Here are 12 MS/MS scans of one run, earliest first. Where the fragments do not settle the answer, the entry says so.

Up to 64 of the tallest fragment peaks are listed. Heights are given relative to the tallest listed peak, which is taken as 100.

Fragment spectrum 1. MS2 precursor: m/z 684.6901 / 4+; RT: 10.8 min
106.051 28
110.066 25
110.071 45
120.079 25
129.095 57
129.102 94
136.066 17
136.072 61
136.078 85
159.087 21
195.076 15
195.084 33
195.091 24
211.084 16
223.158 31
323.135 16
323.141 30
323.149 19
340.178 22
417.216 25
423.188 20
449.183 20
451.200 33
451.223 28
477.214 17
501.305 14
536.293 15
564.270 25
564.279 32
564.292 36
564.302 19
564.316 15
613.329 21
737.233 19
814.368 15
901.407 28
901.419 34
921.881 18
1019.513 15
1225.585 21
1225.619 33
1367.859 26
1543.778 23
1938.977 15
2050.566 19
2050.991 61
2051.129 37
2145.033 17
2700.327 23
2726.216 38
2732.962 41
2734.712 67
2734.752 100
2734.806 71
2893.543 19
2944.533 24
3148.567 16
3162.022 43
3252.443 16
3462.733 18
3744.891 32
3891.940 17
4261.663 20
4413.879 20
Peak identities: none
Possible identities: unknown

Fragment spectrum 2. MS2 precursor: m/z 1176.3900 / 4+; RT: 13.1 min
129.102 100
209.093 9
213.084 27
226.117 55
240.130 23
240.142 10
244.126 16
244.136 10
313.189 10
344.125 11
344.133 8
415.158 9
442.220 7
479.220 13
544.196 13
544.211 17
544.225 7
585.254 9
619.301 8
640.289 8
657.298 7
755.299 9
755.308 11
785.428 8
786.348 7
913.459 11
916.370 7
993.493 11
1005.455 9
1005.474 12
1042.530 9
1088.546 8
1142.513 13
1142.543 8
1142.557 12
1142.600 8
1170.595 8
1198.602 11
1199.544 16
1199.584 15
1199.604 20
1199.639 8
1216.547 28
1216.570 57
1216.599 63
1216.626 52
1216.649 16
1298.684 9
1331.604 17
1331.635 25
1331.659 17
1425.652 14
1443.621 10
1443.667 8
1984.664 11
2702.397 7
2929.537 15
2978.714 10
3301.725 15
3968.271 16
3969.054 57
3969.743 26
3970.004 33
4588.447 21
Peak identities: none
Possible identities: unidentified

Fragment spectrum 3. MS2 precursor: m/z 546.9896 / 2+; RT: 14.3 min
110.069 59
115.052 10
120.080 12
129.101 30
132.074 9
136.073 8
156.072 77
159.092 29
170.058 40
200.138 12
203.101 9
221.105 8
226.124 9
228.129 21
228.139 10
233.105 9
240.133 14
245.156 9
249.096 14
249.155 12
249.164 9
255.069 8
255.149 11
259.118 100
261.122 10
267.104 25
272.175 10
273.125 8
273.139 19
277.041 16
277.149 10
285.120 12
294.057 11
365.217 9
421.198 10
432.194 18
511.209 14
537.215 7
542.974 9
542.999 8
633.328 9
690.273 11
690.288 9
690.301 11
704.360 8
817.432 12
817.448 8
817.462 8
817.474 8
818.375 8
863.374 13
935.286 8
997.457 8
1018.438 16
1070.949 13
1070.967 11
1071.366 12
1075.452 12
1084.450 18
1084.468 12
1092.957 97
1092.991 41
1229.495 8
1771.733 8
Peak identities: none
Possible identities: unknown

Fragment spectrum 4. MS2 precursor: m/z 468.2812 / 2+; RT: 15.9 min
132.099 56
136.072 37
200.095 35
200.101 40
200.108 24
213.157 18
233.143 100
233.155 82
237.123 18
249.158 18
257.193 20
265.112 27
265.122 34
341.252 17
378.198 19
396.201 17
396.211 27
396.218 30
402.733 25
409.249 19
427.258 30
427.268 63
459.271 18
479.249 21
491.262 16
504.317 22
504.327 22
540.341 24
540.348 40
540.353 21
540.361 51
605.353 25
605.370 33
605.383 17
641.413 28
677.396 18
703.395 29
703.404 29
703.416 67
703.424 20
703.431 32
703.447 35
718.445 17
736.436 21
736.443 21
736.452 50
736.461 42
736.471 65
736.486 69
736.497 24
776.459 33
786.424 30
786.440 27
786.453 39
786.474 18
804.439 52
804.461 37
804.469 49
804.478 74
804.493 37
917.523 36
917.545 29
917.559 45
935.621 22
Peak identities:
- y1+, 132.099
- y2+, 233.155
- y3+, 396.211
- y6+, 736.461
- b2+, 200.101
- b4+, 427.268
- b5+, 540.348
- b6+, 703.416
- b7+, 804.461
- b7++, 402.733
- y3-H2O+, 378.198
- y6-H2O+, 718.445
- b4-H2O+, 409.249
- b7-H2O+, 786.453
- a7+, 776.459
- prec-H2O++, 459.271
- int(KVI), 341.252
- int(KVIY), 504.317
Possible identities:
- AQKVIYTL | 0.90
Modified residues: none; Precursor error: -1.0 ppm; Bond coverage: 5 of 7

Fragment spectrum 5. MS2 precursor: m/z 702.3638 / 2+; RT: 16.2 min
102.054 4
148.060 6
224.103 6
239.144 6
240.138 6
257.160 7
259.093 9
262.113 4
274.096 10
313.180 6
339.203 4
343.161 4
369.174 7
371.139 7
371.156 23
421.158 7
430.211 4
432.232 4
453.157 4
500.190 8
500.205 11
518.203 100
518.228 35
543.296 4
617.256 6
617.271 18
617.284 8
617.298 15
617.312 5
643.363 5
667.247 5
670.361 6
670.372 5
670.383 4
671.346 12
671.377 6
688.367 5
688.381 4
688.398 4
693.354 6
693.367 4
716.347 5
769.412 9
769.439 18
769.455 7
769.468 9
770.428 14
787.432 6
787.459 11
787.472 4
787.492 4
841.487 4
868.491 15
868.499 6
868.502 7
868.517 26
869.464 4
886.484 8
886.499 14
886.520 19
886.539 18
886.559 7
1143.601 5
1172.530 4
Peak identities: none
Possible identities: no reliable match

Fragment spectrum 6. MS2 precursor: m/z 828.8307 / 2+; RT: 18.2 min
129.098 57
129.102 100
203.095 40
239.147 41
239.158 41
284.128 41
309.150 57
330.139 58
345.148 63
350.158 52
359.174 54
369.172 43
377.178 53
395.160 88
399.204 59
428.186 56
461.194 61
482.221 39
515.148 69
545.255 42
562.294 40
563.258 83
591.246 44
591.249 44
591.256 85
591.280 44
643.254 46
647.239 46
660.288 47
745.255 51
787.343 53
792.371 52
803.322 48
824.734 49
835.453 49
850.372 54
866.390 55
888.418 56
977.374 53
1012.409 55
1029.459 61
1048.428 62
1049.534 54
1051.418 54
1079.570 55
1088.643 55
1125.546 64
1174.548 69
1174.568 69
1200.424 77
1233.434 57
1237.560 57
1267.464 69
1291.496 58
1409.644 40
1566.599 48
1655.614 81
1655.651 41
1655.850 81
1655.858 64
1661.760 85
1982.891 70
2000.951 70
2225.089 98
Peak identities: none
Possible identities: not identified

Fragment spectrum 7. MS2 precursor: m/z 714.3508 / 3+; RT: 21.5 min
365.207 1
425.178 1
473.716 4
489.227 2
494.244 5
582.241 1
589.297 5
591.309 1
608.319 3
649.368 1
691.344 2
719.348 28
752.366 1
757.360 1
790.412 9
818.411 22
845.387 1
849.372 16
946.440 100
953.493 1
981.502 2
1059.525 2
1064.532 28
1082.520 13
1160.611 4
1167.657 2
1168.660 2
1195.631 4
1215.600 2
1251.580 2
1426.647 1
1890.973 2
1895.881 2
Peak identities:
- y7+, 849.372
- y7++, 425.178
- y8+, 946.440
- y8++, 473.716
- y9+, 1059.525
- y10+, 1160.611
- b3+, 365.207
- b4+, 494.244
- b5+, 591.309
- b6+, 719.348
- b7+, 818.411
- b8+, 981.502
- b9+, 1082.520
- b10+, 1195.631
- b16+, 1890.973
- b9-H2O+, 1064.532
- b10-H2O++, 589.297
- a8+, 953.493
- int(PREPQ), 608.319
Possible identities:
- [Gln->pyro-Glu]-QPREPQVYTLPPSREEMT | 0.99
Modified residues: cyclisation to pyroglutamate on the N-terminus; Precursor error: +2.2 ppm; Bond coverage: 10 of 17

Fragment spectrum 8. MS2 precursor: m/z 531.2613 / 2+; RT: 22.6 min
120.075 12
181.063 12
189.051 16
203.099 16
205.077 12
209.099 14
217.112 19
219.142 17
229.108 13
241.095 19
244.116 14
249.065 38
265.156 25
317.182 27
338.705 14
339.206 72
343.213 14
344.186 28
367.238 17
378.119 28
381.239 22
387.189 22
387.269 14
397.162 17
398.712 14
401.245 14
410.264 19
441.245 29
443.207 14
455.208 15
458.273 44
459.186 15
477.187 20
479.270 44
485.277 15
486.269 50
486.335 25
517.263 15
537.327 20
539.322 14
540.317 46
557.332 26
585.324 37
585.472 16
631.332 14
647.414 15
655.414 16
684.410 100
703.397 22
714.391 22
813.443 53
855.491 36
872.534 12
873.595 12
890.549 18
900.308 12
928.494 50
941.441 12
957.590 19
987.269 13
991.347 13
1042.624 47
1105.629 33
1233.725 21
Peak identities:
- y2+, 249.065
- y3+, 378.119
- y4+, 477.187
- b4+, 387.189
- b5+, 486.269
- b6+, 585.324
- b7+, 684.410
- b8+, 813.443
- b9+, 928.494
- y4-H2O+, 459.186
- a5+, 458.273
- int(PAAV), 339.206
- int(VVED), 443.207
Possible identities:
- FPAAVVVEDD | 0.40
- RLSEVDIDD | 0.40
More than one peptide fits the precursor and some of the fragments.

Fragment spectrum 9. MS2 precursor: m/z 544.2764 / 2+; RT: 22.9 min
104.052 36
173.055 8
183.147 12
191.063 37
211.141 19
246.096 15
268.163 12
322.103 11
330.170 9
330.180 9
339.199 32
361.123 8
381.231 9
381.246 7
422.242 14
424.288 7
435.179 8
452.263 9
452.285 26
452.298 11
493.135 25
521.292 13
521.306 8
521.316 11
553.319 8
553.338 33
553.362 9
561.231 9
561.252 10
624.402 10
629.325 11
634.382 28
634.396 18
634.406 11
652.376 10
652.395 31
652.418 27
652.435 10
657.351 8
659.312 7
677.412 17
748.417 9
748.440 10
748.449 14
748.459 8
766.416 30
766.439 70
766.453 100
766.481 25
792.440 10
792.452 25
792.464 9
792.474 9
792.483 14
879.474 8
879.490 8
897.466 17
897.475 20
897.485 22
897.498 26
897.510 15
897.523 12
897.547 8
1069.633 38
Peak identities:
- y2+, 191.063
- y3+, 322.103
- b2+, 211.141
- b4+, 381.246
- b5+, 452.285
- b6+, 553.338
- b7+, 652.395
- b8+, 766.439
- b9+, 897.485
- y2-H2O+, 173.055
- b7-H2O+, 634.396
- b8-H2O+, 748.440
- b9-H2O+, 879.474
- a2+, 183.147
- a5+, 424.288
- a7+, 624.402
- int(PIG), 268.163
- int(PIGA), 339.199
- imm(M), 104.052
Possible identities:
- LPIGATVNMDG | 0.95
Modified residues: none; Precursor error: +0.3 ppm; Bond coverage: 7 of 10

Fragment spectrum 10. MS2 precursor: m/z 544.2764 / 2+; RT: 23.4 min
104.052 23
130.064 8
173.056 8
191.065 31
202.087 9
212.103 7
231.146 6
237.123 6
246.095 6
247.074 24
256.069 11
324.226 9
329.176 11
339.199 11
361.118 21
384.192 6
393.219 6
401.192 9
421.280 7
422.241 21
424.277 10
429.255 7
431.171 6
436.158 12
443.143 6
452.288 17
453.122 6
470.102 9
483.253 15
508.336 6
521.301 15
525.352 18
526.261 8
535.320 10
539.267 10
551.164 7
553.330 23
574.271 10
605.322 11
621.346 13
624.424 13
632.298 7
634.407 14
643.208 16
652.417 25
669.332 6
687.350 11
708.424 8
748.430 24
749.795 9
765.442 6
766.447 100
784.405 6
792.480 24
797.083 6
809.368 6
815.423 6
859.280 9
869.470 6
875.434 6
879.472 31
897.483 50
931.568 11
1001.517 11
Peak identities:
- y2+, 191.065
- y4+, 436.158
- b3+, 324.226
- b5+, 452.288
- b6+, 553.330
- b7+, 652.417
- b8+, 766.447
- b9+, 897.483
- y2-H2O+, 173.056
- b6-H2O+, 535.320
- b7-H2O+, 634.407
- b8-H2O+, 748.430
- b9-H2O+, 879.472
- int(NM), 246.095
- int(MD), 247.074
- int(GATV), 329.176
- int(PIGA), 339.199
- int(NMD), 361.118
- imm(M), 104.052
Possible identities:
- LPIGATVNMDG | 0.85
Modified residues: none; Precursor error: +0.3 ppm; Bond coverage: 6 of 10

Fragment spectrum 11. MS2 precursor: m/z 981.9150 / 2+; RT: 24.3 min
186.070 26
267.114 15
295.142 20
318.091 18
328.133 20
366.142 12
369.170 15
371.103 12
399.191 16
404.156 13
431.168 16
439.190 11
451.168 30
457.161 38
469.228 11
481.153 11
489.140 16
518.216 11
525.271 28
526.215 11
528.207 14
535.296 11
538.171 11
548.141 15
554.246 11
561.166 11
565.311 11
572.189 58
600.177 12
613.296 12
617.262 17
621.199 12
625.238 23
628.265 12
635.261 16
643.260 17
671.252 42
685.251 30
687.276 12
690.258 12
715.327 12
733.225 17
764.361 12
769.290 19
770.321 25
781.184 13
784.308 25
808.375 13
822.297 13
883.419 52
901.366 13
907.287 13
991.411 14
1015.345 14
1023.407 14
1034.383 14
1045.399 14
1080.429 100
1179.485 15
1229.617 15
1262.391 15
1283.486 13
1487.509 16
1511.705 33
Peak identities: none
Possible identities: no confident match

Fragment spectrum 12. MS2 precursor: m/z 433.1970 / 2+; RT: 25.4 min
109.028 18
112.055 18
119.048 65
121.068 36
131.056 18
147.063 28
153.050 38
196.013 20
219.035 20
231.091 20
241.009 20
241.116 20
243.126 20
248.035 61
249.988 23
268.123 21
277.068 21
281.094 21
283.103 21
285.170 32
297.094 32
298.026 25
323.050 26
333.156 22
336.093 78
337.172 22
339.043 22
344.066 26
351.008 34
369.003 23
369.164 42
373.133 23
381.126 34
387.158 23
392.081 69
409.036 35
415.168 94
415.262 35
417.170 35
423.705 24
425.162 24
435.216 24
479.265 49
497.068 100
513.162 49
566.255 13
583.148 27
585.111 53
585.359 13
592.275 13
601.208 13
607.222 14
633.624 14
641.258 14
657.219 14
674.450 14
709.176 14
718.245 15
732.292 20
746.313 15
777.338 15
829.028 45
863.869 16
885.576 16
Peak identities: none
Possible identities: no peptide assigned

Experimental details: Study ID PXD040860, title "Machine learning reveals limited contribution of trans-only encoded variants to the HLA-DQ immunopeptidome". The material is from Homo sapiens. Sample conditions: run type: fraction series; strain: IHW09031; material: HLA-homozygous B lymphoblastoid cells; medium: RPMI with 15% fetal bovine serum and sodium pyruvate; extract: HLA-DQ-bound peptides (SPVL3 antibody affinity eluate); fraction: RP-HPLC fraction 20. The peptides were measured without protease digestion. The experiment used TripleTOF 5600 as its mass spectrometer.